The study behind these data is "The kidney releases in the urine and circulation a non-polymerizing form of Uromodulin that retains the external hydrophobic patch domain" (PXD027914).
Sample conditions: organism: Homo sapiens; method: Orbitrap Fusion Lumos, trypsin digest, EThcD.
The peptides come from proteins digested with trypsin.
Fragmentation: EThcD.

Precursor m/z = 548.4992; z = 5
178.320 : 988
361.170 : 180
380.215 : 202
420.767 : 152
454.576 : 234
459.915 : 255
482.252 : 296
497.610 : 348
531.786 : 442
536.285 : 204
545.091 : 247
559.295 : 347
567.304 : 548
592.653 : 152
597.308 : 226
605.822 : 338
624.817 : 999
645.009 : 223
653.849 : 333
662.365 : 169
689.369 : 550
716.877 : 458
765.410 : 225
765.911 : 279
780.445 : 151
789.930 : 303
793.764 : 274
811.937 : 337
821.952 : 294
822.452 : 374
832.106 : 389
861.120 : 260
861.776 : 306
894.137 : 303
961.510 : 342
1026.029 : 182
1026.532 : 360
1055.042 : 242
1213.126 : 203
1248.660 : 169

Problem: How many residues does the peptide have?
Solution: It contains 25 residues.

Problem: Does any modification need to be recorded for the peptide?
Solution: The answer is no.

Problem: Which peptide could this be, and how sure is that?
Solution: {"LDDKVVHSADLIALDAVEEGGIFRR": "strong"}

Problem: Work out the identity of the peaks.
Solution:
c3: 361.170
y12+++: 454.576
b13+++: 459.915
y8++: 482.252
b14+++: 497.610
y9++: 531.786
prec-NH3^5: 545.091
z10++: 559.295
y10++: 567.304
b17+++: 592.653
b11++: 597.308
c11++: 605.822
y11++: 624.817
b12++: 653.849
c12++: 662.365
b13++: 689.369
y13++: 716.877
z14++: 765.410
z14++ 13C: 765.911
z22+++: 793.764
c15++: 811.937
z15++: 821.952
z15++ 13C: 822.452
z23+++: 832.106
c24+++: 861.120
c18++: 961.510
c19++: 1026.029
y19-NH3++: 1026.532
c23++: 1213.126

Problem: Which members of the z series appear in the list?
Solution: z10, z14, z15, z22 and z23.

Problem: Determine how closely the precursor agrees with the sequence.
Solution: Expected m/z 548.4953; deviation +7.2 ppm.

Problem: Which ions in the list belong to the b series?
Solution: b11, b12, b13, b14 and b17.

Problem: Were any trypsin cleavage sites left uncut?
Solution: 2, C-terminal to K4 and R24.